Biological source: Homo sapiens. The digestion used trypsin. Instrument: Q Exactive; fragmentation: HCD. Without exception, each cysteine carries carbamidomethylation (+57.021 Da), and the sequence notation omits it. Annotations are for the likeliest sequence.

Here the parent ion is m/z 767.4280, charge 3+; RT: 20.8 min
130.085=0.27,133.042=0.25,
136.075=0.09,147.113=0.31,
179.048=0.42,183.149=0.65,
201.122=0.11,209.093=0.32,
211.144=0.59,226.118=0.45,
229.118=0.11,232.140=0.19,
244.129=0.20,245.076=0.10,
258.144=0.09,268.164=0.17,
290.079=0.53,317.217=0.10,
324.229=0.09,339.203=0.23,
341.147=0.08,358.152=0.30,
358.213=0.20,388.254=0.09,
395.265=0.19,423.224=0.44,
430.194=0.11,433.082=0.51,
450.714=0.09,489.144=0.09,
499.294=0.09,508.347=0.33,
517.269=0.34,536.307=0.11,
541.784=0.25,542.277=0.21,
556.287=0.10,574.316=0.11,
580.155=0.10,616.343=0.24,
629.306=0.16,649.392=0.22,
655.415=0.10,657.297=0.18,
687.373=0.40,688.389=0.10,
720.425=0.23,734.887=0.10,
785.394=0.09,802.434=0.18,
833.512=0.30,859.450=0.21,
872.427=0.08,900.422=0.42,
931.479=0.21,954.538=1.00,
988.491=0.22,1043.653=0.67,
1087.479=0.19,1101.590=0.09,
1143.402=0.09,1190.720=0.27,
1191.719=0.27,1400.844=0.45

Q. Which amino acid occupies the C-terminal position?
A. Lysine, written K.

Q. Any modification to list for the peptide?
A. No, none to report.

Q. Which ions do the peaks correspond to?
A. 147.113 (y(1) +K); 423.224 (y(3) +FE); 536.307 (y(4) +I); 649.392 (y(5) +L); 720.425 (y(6) +A); 833.512 (y(7) +L); 1043.653 (y(9) +PL); 1190.720 (y(10) +F); 1400.844 (y(12) +PL); 244.129 (b(2) +DK); 430.194 (b(4) +DA); 900.422 (b(8)); 450.714 (b(8)²⁺); 130.085 (y(1)-NH3); 258.144 (y(2)-H2O); 226.118 (b(2)-H2O); 341.147 (b(3)-H2O); 872.427 (a(8)); 324.229 (internal PLL); 358.152 (internal YGH); 358.213 (internal PLF); 395.265 (internal PLLA); 508.347 (internal PLLAL); 136.075 (imm Y); 1191.719 (y(10) M+1)

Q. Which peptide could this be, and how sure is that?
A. DKDAIYGHPLFPLLALIFEK [very strong, 99%]